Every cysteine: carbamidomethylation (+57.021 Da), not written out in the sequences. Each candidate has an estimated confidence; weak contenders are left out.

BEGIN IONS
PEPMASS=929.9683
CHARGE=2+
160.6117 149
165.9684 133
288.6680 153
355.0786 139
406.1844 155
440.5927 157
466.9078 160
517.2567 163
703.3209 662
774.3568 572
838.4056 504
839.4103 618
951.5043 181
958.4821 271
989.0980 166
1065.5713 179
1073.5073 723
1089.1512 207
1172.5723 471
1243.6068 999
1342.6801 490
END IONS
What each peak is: 406.18: y3 +ACR, 703.32: y6 +PAE, 774.36: y7 +A, 958.48: y9 +AL, 1073.51: y10 +D, 1172.57: y11 +V, 1243.61: y12 +A, 1342.68: y13 +V, 517.26: b6
Match: TAATTAVAVDALAPAEACR
Reliability: strong
Mods: only the fixed ones; Monoisotopic mass: 1857.9255 Da; Precursor mass error: -1.8 ppm; Bonds covered: 8 of 18; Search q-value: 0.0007; Species: Pseudomonas aeruginosa; Residues whose order the peaks leave open: T1-A6, A11-L12, P14-E16, A17-R19

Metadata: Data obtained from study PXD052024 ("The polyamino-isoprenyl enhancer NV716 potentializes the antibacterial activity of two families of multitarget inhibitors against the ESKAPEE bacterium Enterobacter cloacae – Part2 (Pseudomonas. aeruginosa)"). This sample is of Pseudomonas aeruginosa BWHPSA046 origin. Target proteins of the cyclophostin/cyclipostin analog inhibitor probe CyC32yne were captured from a total lysate of Pseudomonas aeruginosa PAO1 by click-chemistry activity-based protein profiling. Probe-treated lysate was compared with a DMSO control lysate by label-free proteomics. The sample: strain: PAO1; material: total cell lysate; extract: streptavidin enrichment of desthiobiotin-clicked proteins. Digested with trypsin. Instrument used: Q Exactive Plus. The peak lists were processed by MaxQuant, which moves fragments of known charge to their 1+ m/z.